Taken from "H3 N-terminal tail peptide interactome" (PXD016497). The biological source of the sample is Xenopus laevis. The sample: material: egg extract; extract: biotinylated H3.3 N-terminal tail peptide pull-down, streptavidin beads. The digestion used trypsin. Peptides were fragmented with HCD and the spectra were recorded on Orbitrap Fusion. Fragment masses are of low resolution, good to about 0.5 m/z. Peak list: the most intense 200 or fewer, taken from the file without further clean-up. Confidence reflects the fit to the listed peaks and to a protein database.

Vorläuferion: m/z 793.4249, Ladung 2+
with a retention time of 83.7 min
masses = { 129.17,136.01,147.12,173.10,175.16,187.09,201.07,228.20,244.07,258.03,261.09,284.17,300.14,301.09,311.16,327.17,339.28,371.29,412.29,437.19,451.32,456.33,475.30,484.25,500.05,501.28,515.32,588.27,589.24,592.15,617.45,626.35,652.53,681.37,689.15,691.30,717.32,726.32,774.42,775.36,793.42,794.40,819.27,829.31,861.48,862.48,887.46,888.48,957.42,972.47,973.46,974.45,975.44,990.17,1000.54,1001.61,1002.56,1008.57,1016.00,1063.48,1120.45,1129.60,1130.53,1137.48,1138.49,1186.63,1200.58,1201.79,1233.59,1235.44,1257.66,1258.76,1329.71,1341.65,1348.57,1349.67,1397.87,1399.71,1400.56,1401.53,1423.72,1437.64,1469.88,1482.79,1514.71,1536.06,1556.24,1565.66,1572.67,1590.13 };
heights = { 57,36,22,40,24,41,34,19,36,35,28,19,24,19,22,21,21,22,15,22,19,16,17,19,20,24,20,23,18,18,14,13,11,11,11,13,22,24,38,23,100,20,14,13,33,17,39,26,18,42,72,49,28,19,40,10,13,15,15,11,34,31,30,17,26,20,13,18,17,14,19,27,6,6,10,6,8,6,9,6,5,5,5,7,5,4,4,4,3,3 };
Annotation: 129.17 is b(2); 147.12 is y(1); 258.03 is b(3); 311.16 is b(4)-18; 475.30 is y(4); 501.28 is y(9)^2; 588.27 is y(5); 681.37 is b(8)-18; 774.42 is y(7); 775.36 is y(7) M+1; 887.46 is y(8); 888.48 is y(8) M+1; 1000.54 is y(9); 1001.61 is y(9) M+1; 1129.60 is y(10); 1200.58 is y(11); 1257.66 is y(12); 1514.71 is y(15)
Sequence: AGEAGAELLADLQSIK
Posterior probability: 0.99
Modifications: none; Monoisotopic mass: 1584.8359 Da; Precursor error: -0.4 ppm; Matched intensity: 24%; Bond coverage: 12 of 15; From protein: WD repeat-containing protein 11 (wdr11.L, A0A1L8FIZ6); Protein positions: 1194-1209; Protein's organism: Xenopus laevis; Order taken from the database: A10-D11, Q13-I15